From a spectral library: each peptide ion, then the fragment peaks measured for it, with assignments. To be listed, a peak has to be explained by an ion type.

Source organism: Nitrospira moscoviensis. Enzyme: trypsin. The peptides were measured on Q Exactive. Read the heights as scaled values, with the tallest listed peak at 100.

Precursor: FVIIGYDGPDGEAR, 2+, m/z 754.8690
120.080=36.6(immonium F) 136.075=9.7(immonium Y) 155.081=1.7(internal-GP) 171.112=1.6(internal-IG)
175.118=10.4(y1) 185.164=2.5(internal-VI-CO) 199.179=21.7(internal-II-CO) 213.087=1.8(internal-PD)
213.159=3.5(internal-VI) 219.148=65.7(a2) 227.174=6.1(internal-II) 246.155=20.2(y2)
247.143=100.0(b2) 270.108=1.7(internal-DGP) 284.196=3.7(internal-IIG) 327.125=1.9(internal-GPDG)
336.115=1.8(internal-GYD) 342.215=1.5(b3-H2O) 360.226=22.1(b3) 432.218=37.4(y4)
530.329=1.9(b5) 644.297=7.1(y6) 684.291=3.1(y7-NH3) 701.318=72.9(y7)
816.342=18.0(y8) 979.406=13.0(y9) 1019.398=2.9(y10-NH3) 1036.427=52.9(y10)
1149.508=23.8(y11) 1262.594=8.6(y12)
Probability correct: 0.99

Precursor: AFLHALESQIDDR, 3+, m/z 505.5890
110.071=36.1(immonium H) 112.087=13.5(immonium R-NH3) 120.080=96.8(immonium F) 158.091=14.9(y1-NH3)
175.118=100.0(y1) 191.118=12.3(a2) 219.110=10.2(b2) 290.144=56.6(y2)
405.171=24.1(y3) 540.287=17.3(b5) 629.284=20.9(y5-NH3) 653.367=16.8(b6)
Probability correct: 0.99

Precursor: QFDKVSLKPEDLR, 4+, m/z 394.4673
112.086=4.1(immonium R-NH3) 120.080=39.1(immonium F) 158.091=6.2(y1-NH3) 175.118=27.8(y1)
258.122=8.5(b2-H2O) 259.107=4.0(b2-NH3) 271.174=5.0(y2-NH3) 288.201=99.8(y2)
300.658=4.5(b5-H2O++) 315.165=17.6(y5++) 342.128=9.9(internal-PED) 373.150=8.7(b3-H2O)
379.212=11.8(y6++) 403.229=11.1(y3) 479.268=12.5(y8++) 501.245=6.2(b4-H2O)
532.268=9.4(y4) 601.299=7.5(b5-NH3) 612.298=5.3(y5-NH3) 629.322=100.0(y5)
757.419=7.8(y6)
Probability correct: 0.99